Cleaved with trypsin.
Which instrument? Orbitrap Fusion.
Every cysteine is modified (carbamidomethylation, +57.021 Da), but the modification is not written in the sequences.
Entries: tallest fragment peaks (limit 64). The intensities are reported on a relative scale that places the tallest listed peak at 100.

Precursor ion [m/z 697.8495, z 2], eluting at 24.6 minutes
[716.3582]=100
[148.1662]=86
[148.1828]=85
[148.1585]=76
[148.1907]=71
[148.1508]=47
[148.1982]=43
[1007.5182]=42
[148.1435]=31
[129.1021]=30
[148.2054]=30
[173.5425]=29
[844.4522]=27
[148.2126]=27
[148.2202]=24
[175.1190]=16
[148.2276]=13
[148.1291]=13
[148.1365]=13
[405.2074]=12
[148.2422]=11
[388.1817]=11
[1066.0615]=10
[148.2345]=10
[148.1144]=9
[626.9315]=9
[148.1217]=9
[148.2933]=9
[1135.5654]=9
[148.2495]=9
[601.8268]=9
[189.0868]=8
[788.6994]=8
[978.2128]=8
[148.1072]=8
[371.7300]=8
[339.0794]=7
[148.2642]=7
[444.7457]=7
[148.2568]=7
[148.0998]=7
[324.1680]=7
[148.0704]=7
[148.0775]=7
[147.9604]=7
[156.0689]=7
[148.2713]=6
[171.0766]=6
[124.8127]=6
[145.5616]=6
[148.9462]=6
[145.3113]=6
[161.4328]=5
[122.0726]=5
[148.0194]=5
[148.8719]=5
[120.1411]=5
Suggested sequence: TSAQYKPVDTER
Confidence in the match: 99%
Modifications: none | Formula: C59H95N17O22 | Precursor mass error: +0.5 ppm | Intensity explained: 21% | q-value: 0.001 | Stretches of unproven order: T1-S2, P7-D9, T10-E11
Marked peaks: y1 (175.12); y3 (405.21); y6 (716.36); y7 (844.45); y8 (1007.52); y9 (1135.57); b2 (189.09); b4 (388.18); b2-H2O (171.08)